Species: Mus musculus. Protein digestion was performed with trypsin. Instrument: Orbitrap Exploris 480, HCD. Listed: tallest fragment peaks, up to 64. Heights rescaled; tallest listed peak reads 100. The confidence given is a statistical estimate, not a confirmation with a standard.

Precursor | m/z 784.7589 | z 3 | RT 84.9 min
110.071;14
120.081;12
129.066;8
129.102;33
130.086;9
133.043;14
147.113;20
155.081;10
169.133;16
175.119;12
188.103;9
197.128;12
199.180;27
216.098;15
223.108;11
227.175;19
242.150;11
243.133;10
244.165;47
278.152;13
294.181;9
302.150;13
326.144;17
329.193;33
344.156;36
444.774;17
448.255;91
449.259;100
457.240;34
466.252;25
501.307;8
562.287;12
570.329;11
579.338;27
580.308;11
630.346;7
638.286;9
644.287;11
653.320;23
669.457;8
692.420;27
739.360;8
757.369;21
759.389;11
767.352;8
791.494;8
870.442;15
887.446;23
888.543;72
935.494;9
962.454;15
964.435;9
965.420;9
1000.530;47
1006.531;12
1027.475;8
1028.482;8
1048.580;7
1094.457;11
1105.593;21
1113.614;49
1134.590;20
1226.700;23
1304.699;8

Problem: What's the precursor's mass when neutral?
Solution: 2351.255 Da, where the mass equals 3 times (m/z − 1.00728).

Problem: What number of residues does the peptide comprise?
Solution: 22 residues.

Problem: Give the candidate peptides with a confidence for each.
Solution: ILEATAHAQAQLGC[Carbamidomethyl]PVIIHPGR
Confidence: very strong, 99%
Other contenders: nothing close

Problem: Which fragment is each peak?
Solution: 175.12 y1, 329.19 y3, 466.25 y4, 579.34 y5, 692.42 y6, 791.49 y7, 888.54 y8, 444.77 y8^2, 1048.58 y9, 1105.59 y10, 227.18 b2, 935.49 b9, 1006.53 b10, 1134.59 b11, 1304.70 b13, 199.18 a2, 110.07 Imm-H, 133.04 Imm-C(cam)
Probably co-isolated: NTQIIIQEESGIPK/2 at m/z 785.43, with 147.11 y1, 216.10 b2, 244.17 y2, 344.16 b3, 457.24 b4, 501.31 y5, 570.33 b5, 630.35 y6, 759.39 y7, 887.45 y8, 1000.53 y9, 1113.61 y10, 1226.70 y11